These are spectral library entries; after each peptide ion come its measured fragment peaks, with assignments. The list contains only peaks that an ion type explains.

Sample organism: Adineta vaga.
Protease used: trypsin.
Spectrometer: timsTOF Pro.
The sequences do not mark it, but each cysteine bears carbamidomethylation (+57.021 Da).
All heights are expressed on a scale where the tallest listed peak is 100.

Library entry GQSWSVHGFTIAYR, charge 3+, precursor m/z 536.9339
[827.442] 100 (y(7))
[712.360] 91 (y(12)²⁺)
[482.755] 38 (y(8)²⁺)
[575.805] 31 (y(10)²⁺)
[623.352] 29 (y(5))
[522.306] 24 (y(4))
[964.496] 23 (y(8))
[770.420] 22 (y(6))
[409.224] 17 (y(3))
[274.118] 15 (int SW)
[668.845] 11 (y(11)²⁺)
Match probability: 0.99